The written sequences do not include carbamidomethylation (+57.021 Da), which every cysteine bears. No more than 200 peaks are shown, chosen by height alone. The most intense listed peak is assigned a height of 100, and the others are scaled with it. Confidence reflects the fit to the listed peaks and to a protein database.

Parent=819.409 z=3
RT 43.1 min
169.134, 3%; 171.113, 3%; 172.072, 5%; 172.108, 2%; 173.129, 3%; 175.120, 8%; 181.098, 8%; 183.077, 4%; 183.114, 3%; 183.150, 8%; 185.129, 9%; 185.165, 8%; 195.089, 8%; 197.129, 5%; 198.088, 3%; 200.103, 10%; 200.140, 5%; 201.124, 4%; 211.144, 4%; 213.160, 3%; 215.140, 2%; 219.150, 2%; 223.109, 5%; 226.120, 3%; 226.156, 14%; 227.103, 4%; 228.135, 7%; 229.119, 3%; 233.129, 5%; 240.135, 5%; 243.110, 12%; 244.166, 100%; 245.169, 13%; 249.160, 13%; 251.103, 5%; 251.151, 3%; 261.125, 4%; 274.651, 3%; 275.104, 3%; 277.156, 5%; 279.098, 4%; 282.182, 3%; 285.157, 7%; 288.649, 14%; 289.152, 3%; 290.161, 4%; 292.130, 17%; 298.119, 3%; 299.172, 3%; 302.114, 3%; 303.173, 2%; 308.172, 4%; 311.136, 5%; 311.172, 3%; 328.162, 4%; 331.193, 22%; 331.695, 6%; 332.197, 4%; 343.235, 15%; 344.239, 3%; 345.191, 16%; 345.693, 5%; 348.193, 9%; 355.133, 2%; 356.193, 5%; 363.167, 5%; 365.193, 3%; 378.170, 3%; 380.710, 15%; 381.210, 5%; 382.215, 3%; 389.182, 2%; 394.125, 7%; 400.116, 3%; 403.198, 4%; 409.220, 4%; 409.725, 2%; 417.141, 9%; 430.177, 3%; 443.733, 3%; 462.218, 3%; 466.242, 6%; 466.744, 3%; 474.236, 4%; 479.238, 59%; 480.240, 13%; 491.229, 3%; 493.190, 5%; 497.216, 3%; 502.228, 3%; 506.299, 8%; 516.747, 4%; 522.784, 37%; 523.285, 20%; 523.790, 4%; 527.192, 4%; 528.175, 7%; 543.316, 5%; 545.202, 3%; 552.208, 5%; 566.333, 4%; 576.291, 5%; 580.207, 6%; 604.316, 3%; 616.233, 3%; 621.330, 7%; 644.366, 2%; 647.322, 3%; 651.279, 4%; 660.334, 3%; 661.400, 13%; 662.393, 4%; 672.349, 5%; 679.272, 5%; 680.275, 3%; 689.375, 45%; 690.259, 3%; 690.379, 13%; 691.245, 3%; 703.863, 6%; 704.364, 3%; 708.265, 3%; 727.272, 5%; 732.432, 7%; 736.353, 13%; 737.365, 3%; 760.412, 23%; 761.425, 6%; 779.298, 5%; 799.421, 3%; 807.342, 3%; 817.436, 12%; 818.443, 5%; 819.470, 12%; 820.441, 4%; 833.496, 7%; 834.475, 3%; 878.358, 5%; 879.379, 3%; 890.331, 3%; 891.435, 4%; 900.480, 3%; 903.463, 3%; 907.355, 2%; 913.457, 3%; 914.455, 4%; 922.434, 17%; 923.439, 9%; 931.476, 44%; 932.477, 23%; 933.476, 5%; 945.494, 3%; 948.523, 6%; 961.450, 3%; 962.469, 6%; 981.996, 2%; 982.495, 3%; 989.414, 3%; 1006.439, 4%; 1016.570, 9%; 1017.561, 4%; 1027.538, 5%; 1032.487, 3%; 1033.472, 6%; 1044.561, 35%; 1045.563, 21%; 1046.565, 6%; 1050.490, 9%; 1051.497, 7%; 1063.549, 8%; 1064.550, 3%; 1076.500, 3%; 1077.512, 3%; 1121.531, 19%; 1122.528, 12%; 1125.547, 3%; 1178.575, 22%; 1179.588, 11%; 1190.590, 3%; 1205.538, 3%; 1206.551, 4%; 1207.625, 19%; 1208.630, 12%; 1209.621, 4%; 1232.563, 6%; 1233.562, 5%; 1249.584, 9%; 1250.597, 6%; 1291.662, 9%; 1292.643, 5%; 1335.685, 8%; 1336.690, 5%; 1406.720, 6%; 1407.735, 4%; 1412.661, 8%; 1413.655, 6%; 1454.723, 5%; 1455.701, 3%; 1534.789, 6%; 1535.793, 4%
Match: HGLGNPIAGNLYQAQWDDYVPK, 0.99
Modified residues: none | Elemental formula: C112H162N30O33 | Calculated monoisotopic mass: 2455.1921 Da | Backbone bonds with an ion: 19 of 21 | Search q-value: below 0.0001 | Neutral mass: 2455.205 Da | Order not fixed by the main ion series: H1-G2, P21-K22
Peak identities:
m/z 244.166: y2
m/z 479.238: b5
m/z 689.375: b7
m/z 931.476: b10
m/z 522.784: b11++
m/z 1044.561: b11
m/z 760.412: b8
m/z 932.477: b10 13C
m/z 1045.563: b11 13C
m/z 523.285: b11++ 13C
m/z 1207.625: b12
m/z 1121.531: y9
m/z 922.434: y7
m/z 292.130: int(YQ)
m/z 345.191: b7++
m/z 343.235: y3
m/z 380.710: b8++
m/z 226.156: y2-H2O
m/z 288.649: b6++
m/z 480.240: b5 13C
m/z 245.169: y2 13C
m/z 249.160: int(LY-CO)
m/z 690.379: b7 13C
m/z 736.353: y6
m/z 817.436: b9
m/z 1122.528: y9 13C
m/z 243.110: int(AGN)
m/z 1208.630: b12 13C
m/z 200.103: int(QA)
m/z 417.141: int(WDD)
m/z 1050.490: y8
m/z 185.129: int(IA)
m/z 1249.584: y10
m/z 1016.570: a11
m/z 923.439: y7 13C
m/z 195.089: b2
m/z 506.299: y4
m/z 1335.685: b13
m/z 183.150: int(PI-CO)
m/z 1412.661: y11
m/z 285.157: int(LGN)
m/z 394.125: int(DDY)
m/z 228.135: int(NL)
m/z 1051.497: y8 13C
m/z 621.330: y5
m/z 1406.720: b14
m/z 1232.563: y10-NH3
m/z 1046.565: b11 13C2
m/z 1033.472: y8-NH3
m/z 703.863: b14++
m/z 1250.597: y10 13C
m/z 466.242: b10++
m/z 1413.655: y11 13C
m/z 1534.789: b15
m/z 580.207: int(WDDY)
m/z 381.210: b8++ 13C
m/z 251.103: int(DY-CO)
m/z 277.156: int(LY)
m/z 356.193: int(IAGN)
m/z 200.140: int(NL-CO)
m/z 197.129: int(VP)
m/z 172.072: int(GN)
m/z 818.443: b9 13C
m/z 672.349: b7-NH3
m/z 345.693: b7++ 13C
m/z 933.476: b10 13C2
m/z 1027.538: b11-NH3
m/z 576.291: b6
m/z 1233.562: y10-NH3 13C
m/z 363.167: int(YQA)
m/z 1336.690: b13 13C
m/z 328.162: int(QAQ)
m/z 1535.793: b15 13C
m/z 1407.735: b14 13C
m/z 914.455: b10-NH3
m/z 523.790: b11++ 13C2
m/z 409.220: b9++
m/z 211.144: int(PI)
m/z 308.172: b3
m/z 566.333: int(PIAGNL)
m/z 279.098: int(DY)
m/z 290.161: b3-H2O
m/z 516.747: y8-H2O++
m/z 604.316: b12++
m/z 704.364: b14++ 13C
m/z 491.229: int(YQAQ)
m/z 169.134: int(VP-CO)
m/z 1032.487: y8-H2O
m/z 1190.590: b12-NH3
m/z 545.202: int(QWDD)
m/z 799.421: b9-H2O
m/z 378.170: int(DYV)
m/z 289.152: b6++ 13C
m/z 466.744: b10++ 13C
m/z 171.113: int(GL)
m/z 302.114: int(WD)
m/z 282.182: int(PIA)
m/z 344.239: y3 13C
m/z 365.193: b4
m/z 409.725: b9++ 13C
m/z 172.108: int(QA-CO)

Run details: Enzyme: trypsin. Tandem mass spectra were obtained on Q Exactive HF.